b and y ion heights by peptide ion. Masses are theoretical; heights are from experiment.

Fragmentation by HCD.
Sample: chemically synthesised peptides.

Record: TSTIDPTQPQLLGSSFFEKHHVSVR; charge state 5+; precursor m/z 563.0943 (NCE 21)
189.087	5	b2+
290.135	1	b3+
299.177	1	y5++
367.706	1	y6++
403.219	2	b4+
458.242	1	y11+++
487.253	1	y12+++
506.260	8	y13+++
518.246	9	b5+
543.955	8	y14+++
569.809	2	y9++
581.649	10	y15+++
615.298	2	b6+
624.336	2	y16+++
643.344	1	y10++
656.687	100	y17+++
686.860	1	y11++
716.346	4	b7+
734.406	2	y6+
758.886	9	y13++
765.406	2	y20+++
803.749	2	y21+++
815.428	4	y14++
844.405	5	b8+
871.970	3	y15++

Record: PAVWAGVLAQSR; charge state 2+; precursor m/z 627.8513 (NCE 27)
169.097	55	b2+
175.119	7	y1+
262.151	3	y2+
268.166	59	b3+
390.210	6	y3+
454.245	18	b4+
461.247	15	y4+
494.272	4	y9++
525.282	27	b5+
543.806	3	y10++
574.331	23	y5+
582.303	7	b6+
673.399	11	y6+
681.372	8	b7+
730.421	92	y7+
794.456	5	b8+
801.458	81	y8+
987.537	100	y9+
1086.605	34	y10+
1157.643	13	y11+

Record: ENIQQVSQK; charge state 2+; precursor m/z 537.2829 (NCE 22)
147.113	21	y1+
244.093	40	b2+
275.171	11	y2+
357.177	16	b3+
359.198	17	y6++
362.203	100	y3+
415.740	25	y7++
461.272	40	y4+
472.762	6	y8++
485.235	5	b4+
589.330	49	y5+
613.294	3	b5+
712.362	6	b6+
717.389	42	y6+
799.394	1	b7+
830.473	16	y7+
927.453	1	b8+
944.516	1	y8+

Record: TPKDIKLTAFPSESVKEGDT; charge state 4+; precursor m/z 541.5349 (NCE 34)
120.066	84	y1+
199.108	23	b2+
235.092	8	y2+
327.203	11	b3+
342.208	6	b6++
368.180	8	y7++
398.750	14	b7++
421.157	6	y4+
433.915	5	b12+++
442.230	45	b4+
449.274	6	b8++
484.792	45	b9++
524.743	10	y10++
549.251	89	y5+
555.314	26	b5+
558.327	100	b10++
606.853	10	b11++
648.320	35	y6+
650.369	37	b12++
682.025	6	b19+++
683.409	15	b6+
714.890	8	b13++
735.352	59	y7+
758.406	5	b14++
796.493	9	b7+
864.395	13	y8+
897.540	6	b8+
951.427	9	y9+
968.578	7	b9+
1115.646	18	b10+

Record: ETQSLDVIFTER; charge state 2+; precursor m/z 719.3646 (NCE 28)
175.119	10	y1+
231.098	6	b2+
304.162	6	y2+
359.156	4	b3+
405.209	17	y3+
446.188	5	b4+
552.278	51	y4+
559.272	1	b5+
604.320	3	y10++
665.362	53	y5+
674.299	2	b6+
764.430	34	y6+
773.368	2	b7+
879.457	100	y7+
886.452	1	b8+
992.541	34	y8+
1033.520	1	b9+
1079.573	58	y9+
1207.632	12	y10+

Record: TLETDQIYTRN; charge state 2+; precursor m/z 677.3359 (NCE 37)
133.061	6	y1+
215.139	100	b2+
289.162	16	y2+
344.182	15	b3+
390.210	34	y3+
445.229	3	b4+
553.273	94	y4+
560.256	2	b5+
666.357	45	y5+
794.416	80	y6+
909.442	47	y7+
1010.490	78	y8+
1139.533	84	y9+

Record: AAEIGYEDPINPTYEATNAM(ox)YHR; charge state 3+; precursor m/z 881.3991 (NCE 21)
143.081	18	b2+
175.119	2	y1+
272.124	68	b3+
312.178	1	y2+
385.208	26	b4+
404.182	1	y6++
442.230	17	b5+
454.706	1	y7++
475.241	1	y3+
490.224	1	y8++
554.746	1	y9++
605.293	17	b6+
622.277	2	y4+
636.277	1	y10++
686.801	1	y11++
693.314	1	y5+
734.336	12	b7+
735.328	11	y12++
792.349	9	y13++
807.357	1	y6+
848.891	2	y14++
849.362	10	b8+
897.417	58	y15++
908.404	2	y7+
946.415	3	b9+
954.931	42	y16++
979.441	3	y8+
1019.452	48	y17++
1059.499	1	b10+
1100.984	36	y18++
1108.484	3	y9+
1129.495	100	y19++
1173.542	2	b11+
1186.037	13	y20++
1250.558	1	y21++
1271.547	1	y10+
1469.648	5	y12+
1583.691	1	y13+

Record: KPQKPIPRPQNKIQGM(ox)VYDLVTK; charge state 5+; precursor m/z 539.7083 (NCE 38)
147.113	49	y1+
226.155	23	b2+
248.160	100	y2+
290.184	4	b5++
346.726	7	b6++
347.229	34	y3+
354.214	29	b3+
460.313	27	y4+
471.621	3	b12+++
482.309	16	b4+
509.316	3	b13+++
571.009	3	b15+++
575.340	41	y5+
579.361	3	b5+
620.021	6	b16+++
642.880	19	b11++
653.044	3	b17+++
668.363	8	y17+++
706.928	7	b12++
738.403	32	y6+
738.409	32	y19+++
745.740	4	b19+++
837.472	8	y7+

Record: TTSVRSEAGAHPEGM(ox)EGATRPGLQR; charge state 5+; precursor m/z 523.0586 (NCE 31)
203.103	42	b2+
285.672	2	y5++
414.246	3	y7++
416.712	3	b8++
449.764	7	y8++
478.275	44	y9++
480.741	2	b10++
505.584	100	y14+++
542.797	19	y10++
551.271	25	y15+++
570.336	19	y5+
593.957	4	y17+++
616.314	4	y11++
617.636	10	y18+++
644.825	31	y12++
660.650	2	y19+++
662.318	2	b13++
689.661	4	y20+++
690.829	5	b14++
709.346	19	y13++
757.873	87	y14++
761.379	2	b7+
764.346	2	b15++
826.402	2	y15++
960.474	9	b10+

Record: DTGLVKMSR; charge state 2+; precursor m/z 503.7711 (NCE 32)
175.119	16	y1+
217.082	18	b2+
261.147	3	y4++
262.151	12	y2+
274.103	37	b3+
310.681	13	y5++
367.223	12	y6++
387.187	27	b4+
393.191	38	y3+
395.734	67	y7++
446.258	66	y8++
486.256	10	b5+
521.286	99	y4+
620.355	100	y5+
733.439	14	y6+
745.391	2	b7+
790.460	54	y7+
832.423	2	b8+
891.508	1	y8+

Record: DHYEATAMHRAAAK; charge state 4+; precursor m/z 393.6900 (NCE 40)
145.097	14	y3++
147.113	23	y1+
218.150	10	y2+
218.466	1	y6+++
253.093	100	b2+
258.666	1	y5++
262.146	1	y7+++
273.103	1	b4++
289.187	2	y3+
327.196	21	y6++
360.224	4	y4+
392.716	15	y7++
416.156	47	b3+
428.235	10	y8++
478.758	2	y9++
516.325	9	y5+
545.199	25	b4+
616.236	7	b5+
653.384	19	y6+
717.284	1	b6+
784.425	6	y7+
855.462	2	y8+

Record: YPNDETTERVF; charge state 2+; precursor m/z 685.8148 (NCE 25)
166.086	2	y1+
261.123	10	b2+
265.155	2	y2+
375.166	3	b3+
421.256	4	y3+
490.193	7	b4+
550.298	3	y4+
553.741	8	b9++
555.757	3	y9++
603.275	21	b10++
604.283	100	y10++
619.236	5	b5+
651.346	8	y5+
720.284	2	b6+
752.394	14	y6+
821.331	1	b7+
881.436	10	y7+
950.374	1	b8+
996.463	10	y8+
1106.475	1	b9+
1110.506	20	y9+
1205.543	1	b10+
1207.559	5	y10+